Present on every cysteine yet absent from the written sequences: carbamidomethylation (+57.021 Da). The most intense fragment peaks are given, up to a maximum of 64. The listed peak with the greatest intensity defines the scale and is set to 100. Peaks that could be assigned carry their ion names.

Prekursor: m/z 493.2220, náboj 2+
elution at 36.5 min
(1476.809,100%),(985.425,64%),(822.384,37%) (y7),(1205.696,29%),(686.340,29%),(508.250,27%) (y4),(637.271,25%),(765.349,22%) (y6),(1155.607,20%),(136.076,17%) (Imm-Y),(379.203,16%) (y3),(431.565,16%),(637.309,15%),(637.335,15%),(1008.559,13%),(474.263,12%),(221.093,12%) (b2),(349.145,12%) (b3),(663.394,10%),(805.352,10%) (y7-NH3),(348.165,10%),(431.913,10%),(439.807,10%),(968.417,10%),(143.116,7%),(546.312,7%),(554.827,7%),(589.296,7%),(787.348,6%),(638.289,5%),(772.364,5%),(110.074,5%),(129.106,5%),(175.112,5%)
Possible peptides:
#1 YGQEEFGR | firm, 99%
Chemical formula: C43H60N12O15
Calculated monoisotopic mass: 984.4301 Da
Explained intensity: 26%
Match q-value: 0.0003
Order taken from the database: F6-R8

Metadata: Origin (species): Fasciola hepatica. Digestion: trypsin.